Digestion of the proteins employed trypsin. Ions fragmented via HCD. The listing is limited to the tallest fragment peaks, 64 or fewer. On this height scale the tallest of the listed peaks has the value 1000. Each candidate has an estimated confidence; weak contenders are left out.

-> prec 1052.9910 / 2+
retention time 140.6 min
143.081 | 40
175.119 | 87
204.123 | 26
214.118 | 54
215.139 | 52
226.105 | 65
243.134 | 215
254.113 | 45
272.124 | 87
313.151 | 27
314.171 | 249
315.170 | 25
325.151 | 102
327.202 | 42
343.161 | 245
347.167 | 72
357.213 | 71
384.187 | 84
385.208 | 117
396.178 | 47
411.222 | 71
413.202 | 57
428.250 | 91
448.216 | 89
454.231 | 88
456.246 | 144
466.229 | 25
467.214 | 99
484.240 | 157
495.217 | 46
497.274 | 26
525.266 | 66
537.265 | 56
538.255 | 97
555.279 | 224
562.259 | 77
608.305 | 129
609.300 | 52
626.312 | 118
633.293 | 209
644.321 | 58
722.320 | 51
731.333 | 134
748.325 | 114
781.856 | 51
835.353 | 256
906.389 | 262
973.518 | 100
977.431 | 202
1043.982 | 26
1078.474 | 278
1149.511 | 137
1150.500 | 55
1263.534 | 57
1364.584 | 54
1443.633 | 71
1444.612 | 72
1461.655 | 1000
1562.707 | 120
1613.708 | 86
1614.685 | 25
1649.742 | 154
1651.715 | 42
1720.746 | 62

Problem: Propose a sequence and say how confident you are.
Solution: IQ[+0.9840]AAASTPTNATAASDANTGDR (0.99)

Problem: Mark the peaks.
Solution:
143.081	int AA
175.119	y1
214.118	int AAA
215.139	a2
226.105	b2-NH3
243.134	b2
272.124	int Q[+0.9840]AA
313.151	int PTN
314.171	b3
343.161	int Q[+0.9840]AAA
347.167	y3
357.213	a4
384.187	int PTNA
385.208	b4
428.250	a5
448.216	y4
456.246	b5
525.266	b6-H2O
562.259	y5
626.312	b7-H2O
633.293	y6
644.321	b7
722.320	y15-H2O^2
731.333	y15^2
748.325	y7
781.856	y16^2
835.353	y8
906.389	y9
977.431	y10
1043.982	p-H2O^2
1078.474	y11
1149.511	y12
1364.584	y14
1443.633	y15-H2O
1444.612	y15-NH3
1461.655	y15
1562.707	y16
1649.742	y17

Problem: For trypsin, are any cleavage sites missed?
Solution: The peptide contains none.

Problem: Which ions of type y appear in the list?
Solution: y1, y3, y4, y5, y6, y7, y8, y9, y10, y11, y12, y14, y15, y16 and y17.

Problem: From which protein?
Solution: Glycogen synthase kinase-3 beta (GSK3B, P49841), residues 384 to 405.